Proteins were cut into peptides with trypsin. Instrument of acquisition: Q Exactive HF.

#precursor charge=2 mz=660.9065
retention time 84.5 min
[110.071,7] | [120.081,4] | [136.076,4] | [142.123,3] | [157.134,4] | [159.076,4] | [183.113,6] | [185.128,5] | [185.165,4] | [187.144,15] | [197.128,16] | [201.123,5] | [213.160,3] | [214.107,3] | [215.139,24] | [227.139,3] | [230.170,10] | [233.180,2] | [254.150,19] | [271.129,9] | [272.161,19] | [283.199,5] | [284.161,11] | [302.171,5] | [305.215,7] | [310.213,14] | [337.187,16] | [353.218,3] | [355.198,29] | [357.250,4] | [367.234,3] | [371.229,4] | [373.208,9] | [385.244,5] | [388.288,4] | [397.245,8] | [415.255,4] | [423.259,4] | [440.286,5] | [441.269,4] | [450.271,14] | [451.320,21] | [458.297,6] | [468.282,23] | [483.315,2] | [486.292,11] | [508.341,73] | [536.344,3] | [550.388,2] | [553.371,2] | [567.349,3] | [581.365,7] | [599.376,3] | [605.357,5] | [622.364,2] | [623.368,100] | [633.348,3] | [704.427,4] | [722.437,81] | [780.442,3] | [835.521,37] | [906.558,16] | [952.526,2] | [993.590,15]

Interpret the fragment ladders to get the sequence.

At charge 2+, a precursor m/z of 660.9065 gives a neutral mass of 1319.798 Da.

The y ions, taken from the C-terminus, build up from water plus a proton (19.018):
y1 451.320: +432.302 = K(+304.21)
y2 508.341: +57.021 = G
y3 623.368: +115.027 = D
y4 722.437: +99.069 = V
y5 835.521: +113.084 = L/I
y6 906.558: +71.037 = A
y7 993.590: +87.032 = S
Taking the last y ion from MH+ leaves 327.22 = residues not identified by this step

b series, N-terminal residue first, counted from a proton (1.007):
b2 215.139: +214.132 = a gap that could be L/I + T
b4 415.255: +200.116 = a gap that could be L/I + S, or T + V
b5 486.292: +71.037 = A
b6 599.376: +113.084 = L/I

The complement of y 993.590 lies 113.08 from b 215.139: L/I

These singly charged ions give only part of the sequence: <gap 214.132>LSALVDGK(tmtpro). L is written for L/I.

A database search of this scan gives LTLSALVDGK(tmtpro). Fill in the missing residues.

The gap of 214.132 is LT, calculated 214.132.
The peptide's calculated mass is 1319.799 Da.

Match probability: 0.99
Peak identities: y1 (451.320), y2 (508.341), y3 (623.368), y4 (722.437), y5 (835.521), y6 (906.558), y7 (993.590), b2 (215.139), b4 (415.255), b5 (486.292), b6 (599.376), y3-H2O (605.357), y4-H2O (704.427), b2-H2O (197.128), b3-H2O (310.213), b4-H2O (397.245), b5-H2O (468.282), b6-H2O (581.365), a2 (187.144), a5 (458.297), internal AL-CO (157.134), internal SA (159.076), internal LS-H2O (183.113), internal AL (185.128), internal LV-CO (185.165), internal LS (201.123), internal LV (213.160), internal LSA-H2O (254.150), internal LSA (272.161), internal TLS-H2O (284.161), internal TLS (302.171), internal SALV (371.229), internal TLSA (373.208), internal LSAL (385.244), tag ion (305.215)